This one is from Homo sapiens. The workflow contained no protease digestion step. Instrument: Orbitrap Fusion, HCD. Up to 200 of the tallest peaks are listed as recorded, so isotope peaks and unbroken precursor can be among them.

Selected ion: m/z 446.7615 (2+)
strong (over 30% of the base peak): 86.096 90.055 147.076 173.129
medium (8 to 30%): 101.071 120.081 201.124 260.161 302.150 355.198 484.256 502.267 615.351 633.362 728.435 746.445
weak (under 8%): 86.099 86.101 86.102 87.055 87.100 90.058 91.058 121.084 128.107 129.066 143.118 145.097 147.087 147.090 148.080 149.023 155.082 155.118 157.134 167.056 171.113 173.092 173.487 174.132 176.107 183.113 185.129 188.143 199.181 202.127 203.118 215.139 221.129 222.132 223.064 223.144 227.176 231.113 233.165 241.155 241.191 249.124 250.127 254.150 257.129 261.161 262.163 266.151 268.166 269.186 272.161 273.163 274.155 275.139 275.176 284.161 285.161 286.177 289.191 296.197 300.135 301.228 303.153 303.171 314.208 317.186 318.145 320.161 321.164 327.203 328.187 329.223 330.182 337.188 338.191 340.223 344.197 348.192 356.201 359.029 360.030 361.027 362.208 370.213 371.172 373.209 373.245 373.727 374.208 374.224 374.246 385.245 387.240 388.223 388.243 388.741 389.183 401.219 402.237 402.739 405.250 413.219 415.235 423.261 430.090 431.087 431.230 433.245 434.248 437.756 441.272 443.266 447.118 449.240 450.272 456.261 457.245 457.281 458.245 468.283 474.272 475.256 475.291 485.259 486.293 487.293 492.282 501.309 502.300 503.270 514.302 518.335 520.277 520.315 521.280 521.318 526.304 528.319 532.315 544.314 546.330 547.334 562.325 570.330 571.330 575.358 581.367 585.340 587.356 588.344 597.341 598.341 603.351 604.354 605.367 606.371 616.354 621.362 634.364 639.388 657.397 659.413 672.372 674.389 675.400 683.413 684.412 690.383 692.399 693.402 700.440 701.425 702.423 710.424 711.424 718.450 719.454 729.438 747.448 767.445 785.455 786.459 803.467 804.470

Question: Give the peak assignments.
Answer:
90.06 y(1) +A
147.08 y(2) +G
260.16 y(3) +L
373.25 y(4) +L
520.32 y(5) +F
621.36 y(6) +T
692.40 y(7) +A
201.12 b(2) +SL
272.16 b(3) +A
373.21 b(4) +T
520.28 b(5) +F
633.36 b(6) +L
746.45 b(7) +L
803.47 b(8) +G
129.07 y(2)-18
603.35 y(6)-18
674.39 y(7)-18
183.11 b(2)-18
254.15 b(3)-18
355.20 b(4)-18
502.27 b(5)-18
615.35 b(6)-18
728.44 b(7)-18
785.46 b(8)-18
173.13 a(2)
492.28 a(5)
605.37 a(6)
718.45 a(7)
437.76 parent-18^2
143.12 internal LG-28
145.10 internal AT-28
155.08 internal AT-18
157.13 internal LA-28
171.11 internal LG
173.09 internal AT
185.13 internal LA
199.18 internal LL-28
221.13 internal TF-28
227.18 internal LL
231.11 internal TF-18
233.17 internal FL-28
249.12 internal TF
261.16 internal FL
268.17 internal LAT-18
286.18 internal LAT
302.15 internal ATF-18
320.16 internal ATF
344.20 internal TFL-18
362.21 internal TFL
374.25 internal FLL
433.25 internal LATF
475.29 internal TFLL
86.10 imm(L/I)
120.08 imm(F)
91.06 y(1) 13C
121.08 imm(F) 13C
148.08 y(2) 13C
174.13 a(2) 13C
202.13 b(2) 13C
222.13 internal TF-28 13C
250.13 internal TF 13C
262.16 internal FL 13C
273.16 b(3) 13C
303.15 internal ATF-18 13C
321.16 internal ATF 13C
356.20 b(4)-18 13C
374.21 b(4) 13C
434.25 internal LATF 13C
503.27 b(5)-18 13C
521.28 b(5) 13C
521.32 y(5) 13C
604.35 y(6)-18 13C
606.37 a(6) 13C
616.35 b(6)-18 13C
634.36 b(6) 13C
693.40 y(7) 13C
719.45 a(7) 13C
729.44 b(7)-18 13C
747.45 b(7) 13C
786.46 b(8)-18 13C
804.47 b(8) 13C

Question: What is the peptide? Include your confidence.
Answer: SLATFLLGA (prob. 98%)

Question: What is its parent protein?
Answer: Protein-S-isoprenylcysteine O-methyltransferase (ICMT, O60725), residues 17 to 25.

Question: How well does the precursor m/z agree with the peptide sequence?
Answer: The theoretical m/z is 446.7606, which gives an error of +2.1 ppm.

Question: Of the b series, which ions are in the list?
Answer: b2, b3, b4, b5, b6, b7 and b8.

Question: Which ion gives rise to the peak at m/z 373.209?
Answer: m/z 373.209, ion b(4), the first 4 residues (SLAT), charge 1+.